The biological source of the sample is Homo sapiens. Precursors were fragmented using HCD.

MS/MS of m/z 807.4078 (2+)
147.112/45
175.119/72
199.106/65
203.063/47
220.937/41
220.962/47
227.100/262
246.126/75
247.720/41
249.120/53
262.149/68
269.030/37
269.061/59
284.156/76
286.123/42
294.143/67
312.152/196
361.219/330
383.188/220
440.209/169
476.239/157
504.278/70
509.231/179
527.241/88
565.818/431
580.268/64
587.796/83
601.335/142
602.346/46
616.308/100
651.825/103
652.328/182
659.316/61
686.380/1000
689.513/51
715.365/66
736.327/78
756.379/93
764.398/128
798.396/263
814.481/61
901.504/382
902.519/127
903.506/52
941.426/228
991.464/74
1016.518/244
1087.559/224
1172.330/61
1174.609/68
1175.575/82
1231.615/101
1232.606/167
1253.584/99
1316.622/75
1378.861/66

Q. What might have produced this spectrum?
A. [-17.0265]-QSIAGSADSKPIDVSR (firm)

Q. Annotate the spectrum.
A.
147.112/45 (?)
175.119/72 (y(1))
199.106/65 (?)
203.063/47 (internal DS)
220.937/41 (?)
220.962/47 (?)
227.100/262 (?)
246.126/75 (?)
247.720/41 (?)
249.120/53 (?)
262.149/68 (y(2))
269.030/37 (?)
269.061/59 (?)
284.156/76 (a(3))
286.123/42 (?)
294.143/67 (b(3)-H2O)
312.152/196 (b(3))
361.219/330 (y(3))
383.188/220 (b(4))
440.209/169 (b(5))
476.239/157 (y(4))
504.278/70 (?)
509.231/179 (b(6)-H2O)
527.241/88 (b(6))
565.818/431 (?)
580.268/64 (b(7)-H2O)
587.796/83 (y(11)++)
601.335/142 (?)
602.346/46 (?)
616.308/100 (y(12)++)
651.825/103 (y(13)++)
652.328/182 (?)
659.316/61 (?)
686.380/1000 (y(6))
689.513/51 (?)
715.365/66 (?)
736.327/78 (?)
756.379/93 (?)
764.398/128 (?)
798.396/263 (p-H2O++)
814.481/61 (y(7))
901.504/382 (y(8))
902.519/127 (?)
903.506/52 (?)
941.426/228 (?)
991.464/74 (?)
1016.518/244 (y(9))
1087.559/224 (y(10))
1172.330/61 (?)
1174.609/68 (y(11))
1175.575/82 (?)
1231.615/101 (y(12))
1232.606/167 (?)
1253.584/99 (b(13))
1316.622/75 (?)
1378.861/66 (?)

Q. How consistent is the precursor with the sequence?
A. m/z calculated: 807.4101. Resulting error: -2.9 ppm.

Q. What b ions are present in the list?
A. b3, b4, b5, b6 and b13.

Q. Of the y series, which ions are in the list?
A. y1, y2, y3, y4, y6, y7, y8, y9, y10, y11, y12 and y13.